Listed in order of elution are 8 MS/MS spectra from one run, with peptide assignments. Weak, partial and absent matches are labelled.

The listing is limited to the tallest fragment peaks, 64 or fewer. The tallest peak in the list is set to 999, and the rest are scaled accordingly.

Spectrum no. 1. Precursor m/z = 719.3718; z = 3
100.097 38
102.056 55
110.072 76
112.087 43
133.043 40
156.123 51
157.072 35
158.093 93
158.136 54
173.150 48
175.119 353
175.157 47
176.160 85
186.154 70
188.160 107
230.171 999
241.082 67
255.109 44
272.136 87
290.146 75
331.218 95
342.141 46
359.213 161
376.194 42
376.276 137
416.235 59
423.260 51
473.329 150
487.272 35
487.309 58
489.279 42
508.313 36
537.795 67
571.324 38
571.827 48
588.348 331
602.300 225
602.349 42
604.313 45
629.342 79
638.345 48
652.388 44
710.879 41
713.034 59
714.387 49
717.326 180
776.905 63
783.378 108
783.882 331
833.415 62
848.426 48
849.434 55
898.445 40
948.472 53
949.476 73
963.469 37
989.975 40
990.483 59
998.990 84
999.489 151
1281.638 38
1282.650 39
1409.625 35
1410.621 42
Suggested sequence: (tmt)-EGADDK(tmt)MTSGDVLSNR via the M+3 peak - 99%
Share of listed intensity explained: 58%; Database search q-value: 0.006; Observed mass: 2155.094 Da (M+3 peak)
Annotation: 175.119 y1; 376.194 y3; 489.279 y4; 588.348 y5; 948.472 y9; 359.213 b1; 416.235 b2; 487.272 b3; 602.300 b4; 717.326 b5; 537.795 b6++; 783.378 b11++; 158.093 y1-NH3; 272.136 y2-NH3; 571.324 y5-NH3; 331.218 a1; 102.056 imm E; 112.087 imm R-NH3; 230.171 whole tag; 783.882 b11++ iso1; 949.476 y9 iso1

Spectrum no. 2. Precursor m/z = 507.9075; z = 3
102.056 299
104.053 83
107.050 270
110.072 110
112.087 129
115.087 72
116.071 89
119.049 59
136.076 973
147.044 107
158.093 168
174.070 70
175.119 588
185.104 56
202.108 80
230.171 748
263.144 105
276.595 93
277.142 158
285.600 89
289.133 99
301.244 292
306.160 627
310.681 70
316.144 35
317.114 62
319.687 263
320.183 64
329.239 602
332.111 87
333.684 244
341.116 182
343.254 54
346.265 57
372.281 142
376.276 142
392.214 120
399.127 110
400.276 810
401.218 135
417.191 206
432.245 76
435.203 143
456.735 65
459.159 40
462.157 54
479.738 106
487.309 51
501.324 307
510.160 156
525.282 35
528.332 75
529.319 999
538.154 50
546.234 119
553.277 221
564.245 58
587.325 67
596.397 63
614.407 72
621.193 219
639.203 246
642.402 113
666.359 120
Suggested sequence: (tmt)-VAELYEEEMR and an aluminium ion in place of three protons (+23.958 Da), position not fixed by the fragments - 90%
Observed mass: 1520.701 Da
Annotation: 175.119 y1; 306.160 y2; 435.203 y3; 564.245 y4; 329.239 b1; 400.276 b2; 553.277 b3; 666.359 b4; 158.093 y1-NH3; 289.133 y2-NH3; 417.191 y3-H2O; 546.234 y4-H2O; 301.244 a1; 372.281 a2; 525.282 a3; 102.056 imm E; 104.053 imm M; 112.087 imm R-NH3; 136.076 imm Y; 230.171 whole tag

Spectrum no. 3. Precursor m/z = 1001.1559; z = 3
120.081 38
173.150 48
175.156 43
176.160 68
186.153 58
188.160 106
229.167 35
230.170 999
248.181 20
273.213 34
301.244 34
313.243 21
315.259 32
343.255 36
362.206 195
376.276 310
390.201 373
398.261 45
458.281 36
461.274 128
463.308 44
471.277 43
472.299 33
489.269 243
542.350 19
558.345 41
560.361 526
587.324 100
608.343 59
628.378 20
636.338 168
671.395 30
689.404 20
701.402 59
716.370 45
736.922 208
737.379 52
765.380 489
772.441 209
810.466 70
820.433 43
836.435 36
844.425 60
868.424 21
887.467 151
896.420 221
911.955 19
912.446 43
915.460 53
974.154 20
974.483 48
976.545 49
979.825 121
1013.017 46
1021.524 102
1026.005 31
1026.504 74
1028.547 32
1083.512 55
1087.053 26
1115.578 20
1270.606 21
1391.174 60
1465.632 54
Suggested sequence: (tmt)-C(cam)VFEMPNENDK(tmt)LN(deam)DM(ox)EPSK(tmt) - 70% / (tmt)-C(cam)VFEMPNEN(deam)DK(tmt)LNDM(ox)EPSK(tmt) - 15% / (tmt)-C(cam)VFEMPN(deam)ENDK(tmt)LNDM(ox)EPSK(tmt) - 10%
These differ only in where the modification sits.
Observed mass: 3000.446 Da
Annotation, taking the likeliest candidate: 376.276 y1; 463.308 y2; 560.361 y3; 689.404 y4; 836.435 y5; 390.201 b1; 489.269 b2; 636.338 b3; 765.380 b4; 896.420 b5; 1465.632 b10; 911.955 b11++; 1026.005 b13++; 1083.512 b14++; 542.350 y3-H2O; 671.395 y4-H2O; 772.441 y5-CH4SO; 887.467 y6-CH4SO; 1115.578 y8-CH4SO; 362.206 a1; 461.274 a2; 608.343 a3; 868.424 a5; 979.825 parent-CH4SO+++; 701.402 int DK(tmt)LN(deam); 120.081 imm F; 230.170 whole tag; 1026.504 b13++ iso1

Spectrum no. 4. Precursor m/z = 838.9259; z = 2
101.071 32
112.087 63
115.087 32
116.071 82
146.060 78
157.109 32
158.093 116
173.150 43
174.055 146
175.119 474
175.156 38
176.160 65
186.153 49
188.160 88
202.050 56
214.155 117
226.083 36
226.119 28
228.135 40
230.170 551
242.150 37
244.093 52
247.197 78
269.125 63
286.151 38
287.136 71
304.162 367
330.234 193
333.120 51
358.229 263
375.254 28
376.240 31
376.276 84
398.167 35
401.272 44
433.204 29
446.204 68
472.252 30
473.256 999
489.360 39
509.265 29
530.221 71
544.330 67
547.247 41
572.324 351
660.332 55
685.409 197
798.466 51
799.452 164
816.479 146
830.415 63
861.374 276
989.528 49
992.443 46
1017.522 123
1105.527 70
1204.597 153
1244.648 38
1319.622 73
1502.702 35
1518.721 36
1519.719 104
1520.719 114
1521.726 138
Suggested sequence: (tmt)-QDVLNW(diox)LNEER - 90%
Error: +0.2 ppm; Share of listed intensity explained: 73%; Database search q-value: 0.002; Observed mass: 1675.837 Da
Annotation: 175.119 y1; 304.162 y2; 433.204 y3; 547.247 y4; 660.332 y5; 992.443 y7; 1105.527 y8; 1204.597 y9; 1319.622 y10; 358.229 b1; 473.256 b2; 572.324 b3; 685.409 b4; 799.452 b5; 1017.522 b6; 1244.648 b8; 157.109 y1-H2O; 158.093 y1-NH3; 286.151 y2-H2O; 287.136 y2-NH3; 530.221 y4-NH3; 861.374 y6-NH3; 330.234 a1; 544.330 a3; 989.528 a6; 830.415 parent-NH3++; 226.083 int NE-H2O; 228.135 int LN; 244.093 int NE; 333.120 int NW(diox); 446.204 int LNW(diox); 101.071 imm Q; 112.087 imm R-NH3; 230.170 whole tag

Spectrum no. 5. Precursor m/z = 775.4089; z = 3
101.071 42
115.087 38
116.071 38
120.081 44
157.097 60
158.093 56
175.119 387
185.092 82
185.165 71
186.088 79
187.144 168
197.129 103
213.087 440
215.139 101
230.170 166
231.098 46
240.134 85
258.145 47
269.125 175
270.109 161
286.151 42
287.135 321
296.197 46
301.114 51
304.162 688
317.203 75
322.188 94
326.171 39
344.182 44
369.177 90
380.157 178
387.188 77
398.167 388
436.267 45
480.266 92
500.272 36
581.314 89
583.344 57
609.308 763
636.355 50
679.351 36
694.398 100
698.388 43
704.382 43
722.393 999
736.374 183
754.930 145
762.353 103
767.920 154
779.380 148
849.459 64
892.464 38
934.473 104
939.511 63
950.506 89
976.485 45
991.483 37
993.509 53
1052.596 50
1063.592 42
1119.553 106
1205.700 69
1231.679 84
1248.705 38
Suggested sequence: (tmt)-SYELPDGQVITIGN(deam)ERFR - 75% / (tmt)-SYELPDGQVITIGNER(cit)FR - 10% / other - 15%
These differ only in where the modification sits.
Observed mass: 2323.205 Da
Annotation, taking the likeliest candidate: 175.119 y1; 322.188 y2; 779.380 y6; 892.464 y7; 993.509 y8; 317.203 b1; 480.266 b2; 609.308 b3; 722.393 b4; 934.473 b6; 1119.553 b8; 158.093 y1-NH3; 762.353 y6-NH3; 976.485 y8-NH3; 849.459 y15-H2O++; 704.382 b4-H2O; 581.314 a3; 694.398 a4; 270.109 int PDG; 301.114 int DGQ; 326.171 int LPD; 387.188 int TIGN(deam); 398.167 int PDGQ; 101.071 imm Q; 120.081 imm F; 230.170 whole tag

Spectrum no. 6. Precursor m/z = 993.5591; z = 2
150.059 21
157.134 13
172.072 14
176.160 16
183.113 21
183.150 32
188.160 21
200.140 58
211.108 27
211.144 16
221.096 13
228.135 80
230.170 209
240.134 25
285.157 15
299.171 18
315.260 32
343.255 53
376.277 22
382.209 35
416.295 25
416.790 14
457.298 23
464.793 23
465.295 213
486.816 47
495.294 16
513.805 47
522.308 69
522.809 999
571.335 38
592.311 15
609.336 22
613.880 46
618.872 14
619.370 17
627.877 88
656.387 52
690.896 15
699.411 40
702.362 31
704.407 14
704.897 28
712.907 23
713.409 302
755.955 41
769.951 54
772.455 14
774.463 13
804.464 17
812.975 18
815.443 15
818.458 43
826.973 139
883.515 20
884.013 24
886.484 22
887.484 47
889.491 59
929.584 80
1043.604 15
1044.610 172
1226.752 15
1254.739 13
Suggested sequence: (tmt)-LNK(tmt)DDPIGNINLAM - 99%
Error: +0.8 ppm; Share of listed intensity explained: 41%; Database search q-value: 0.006; Observed mass: 1985.104 Da; Peptide ends: one end was not made by the enzyme
Annotation: 150.059 y1; 221.096 y2; 343.255 b1; 457.298 b2; 929.584 b4; 1044.610 b5; 1254.739 b7; 627.877 b7++; 656.387 b8++; 713.409 b9++; 769.951 b10++; 826.973 b11++; 883.515 b12++; 618.872 b7-H2O++; 619.370 b7-NH3++; 704.407 b9-H2O++; 704.897 b9-NH3++; 818.458 b11-NH3++; 315.260 a1; 1226.752 a7; 285.157 int IGN; 299.171 int NLA; 382.209 int PIGN; 495.294 int PIGNI; 609.336 int PIGNIN; 702.362 int NK(tmt)DD; 230.170 whole tag; 884.013 b12++ iso1

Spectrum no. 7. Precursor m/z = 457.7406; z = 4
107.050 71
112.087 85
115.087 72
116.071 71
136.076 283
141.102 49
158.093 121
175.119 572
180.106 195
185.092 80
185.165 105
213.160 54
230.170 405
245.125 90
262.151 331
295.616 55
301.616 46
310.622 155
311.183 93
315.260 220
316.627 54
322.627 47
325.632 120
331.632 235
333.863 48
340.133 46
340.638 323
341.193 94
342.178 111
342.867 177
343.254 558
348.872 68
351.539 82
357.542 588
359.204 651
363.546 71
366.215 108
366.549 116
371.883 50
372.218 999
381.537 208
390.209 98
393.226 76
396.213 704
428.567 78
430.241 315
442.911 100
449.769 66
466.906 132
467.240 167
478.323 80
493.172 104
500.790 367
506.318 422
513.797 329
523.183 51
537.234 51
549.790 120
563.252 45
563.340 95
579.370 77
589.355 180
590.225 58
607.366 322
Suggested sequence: (tmt)-LYTLVLTDPDAPSR with a calcium ion in place of two protons (+37.947 Da); the site is not settled - 90%
Observed mass: 1826.933 Da
Annotation: 175.119 y1; 262.151 y2; 359.204 y3; 180.106 y3++; 430.241 y4; 343.254 b1; 506.318 b2; 607.366 b3; 158.093 y1-NH3; 245.125 y2-NH3; 341.193 y3-H2O; 342.178 y3-NH3; 589.355 b3-H2O; 315.260 a1; 478.323 a2; 579.370 a3; 112.087 imm R-NH3; 136.076 imm Y; 230.170 whole tag

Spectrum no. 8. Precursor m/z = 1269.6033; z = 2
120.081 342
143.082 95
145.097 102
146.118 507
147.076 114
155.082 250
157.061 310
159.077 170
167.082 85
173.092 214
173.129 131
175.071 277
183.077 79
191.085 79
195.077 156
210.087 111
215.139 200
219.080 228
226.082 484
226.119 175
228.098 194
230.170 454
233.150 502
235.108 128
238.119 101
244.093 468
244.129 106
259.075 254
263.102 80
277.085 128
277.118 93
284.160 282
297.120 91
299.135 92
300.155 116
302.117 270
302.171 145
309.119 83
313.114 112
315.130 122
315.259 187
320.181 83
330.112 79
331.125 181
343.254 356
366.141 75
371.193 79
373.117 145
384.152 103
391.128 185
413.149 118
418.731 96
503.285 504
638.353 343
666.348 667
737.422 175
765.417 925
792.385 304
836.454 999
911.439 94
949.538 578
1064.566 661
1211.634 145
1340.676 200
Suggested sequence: (tmt)-LC(cam)YVALDFEQEM(ox)ATAASSSSL - 90%
Error: +2.0 ppm; Share of listed intensity explained: 46%; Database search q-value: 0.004; Observed mass: 2537.192 Da; Peptide ends: one end was not made by the enzyme
Annotation: 343.254 b1; 503.285 b2; 666.348 b3; 765.417 b4; 836.454 b5; 949.538 b6; 1064.566 b7; 1211.634 b8; 1340.676 b9; 315.259 a1; 638.353 a3; 737.422 a4; 226.119 int ATA-H2O; 244.129 int ATA; 300.155 int ALD; 120.081 imm F; 230.170 whole tag

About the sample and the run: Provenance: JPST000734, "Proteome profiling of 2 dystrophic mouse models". The sample originates from Mus musculus. Sample conditions: strain: C57BL/6 background; material: tibialis anterior muscle; health: mixed: healthy and Duchenne muscular dystrophy models; multiplexed genotypes: wild type, mdx, mdx52 (3 mice each); fraction: IEF fraction 24. Proteins were subjected to digestion with trypsin. Spectra were acquired by HCD fragmentation; the instrument was Q Exactive.